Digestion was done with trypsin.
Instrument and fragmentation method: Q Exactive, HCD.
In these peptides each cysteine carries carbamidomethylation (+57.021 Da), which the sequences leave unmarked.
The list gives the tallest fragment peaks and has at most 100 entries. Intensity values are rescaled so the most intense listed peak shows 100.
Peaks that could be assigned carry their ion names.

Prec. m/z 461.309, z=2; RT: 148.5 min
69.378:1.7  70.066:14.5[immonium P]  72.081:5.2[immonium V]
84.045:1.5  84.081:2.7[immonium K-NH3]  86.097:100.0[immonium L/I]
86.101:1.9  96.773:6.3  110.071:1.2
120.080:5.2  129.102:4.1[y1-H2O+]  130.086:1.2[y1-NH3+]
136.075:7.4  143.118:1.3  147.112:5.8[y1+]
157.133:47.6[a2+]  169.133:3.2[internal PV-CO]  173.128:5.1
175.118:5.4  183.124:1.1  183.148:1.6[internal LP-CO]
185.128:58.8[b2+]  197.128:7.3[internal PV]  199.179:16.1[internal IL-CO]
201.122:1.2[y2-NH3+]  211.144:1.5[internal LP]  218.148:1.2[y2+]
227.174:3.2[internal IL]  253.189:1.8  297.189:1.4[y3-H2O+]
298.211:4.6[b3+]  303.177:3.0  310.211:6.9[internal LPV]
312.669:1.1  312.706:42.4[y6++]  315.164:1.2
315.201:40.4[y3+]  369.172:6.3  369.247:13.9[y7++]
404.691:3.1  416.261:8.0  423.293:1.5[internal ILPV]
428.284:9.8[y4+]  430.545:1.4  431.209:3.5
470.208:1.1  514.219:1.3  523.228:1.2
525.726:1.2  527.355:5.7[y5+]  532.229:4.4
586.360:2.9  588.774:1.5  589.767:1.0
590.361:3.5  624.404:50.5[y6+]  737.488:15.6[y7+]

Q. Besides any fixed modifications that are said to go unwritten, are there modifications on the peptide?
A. Modifications to report: none.

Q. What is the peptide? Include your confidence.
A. AILPVLPAK, 0.99

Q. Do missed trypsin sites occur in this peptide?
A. Missed sites: 0.

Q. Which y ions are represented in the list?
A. y1, y2, y3, y4, y5, y6 and y7.

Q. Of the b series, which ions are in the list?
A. b2 and b3.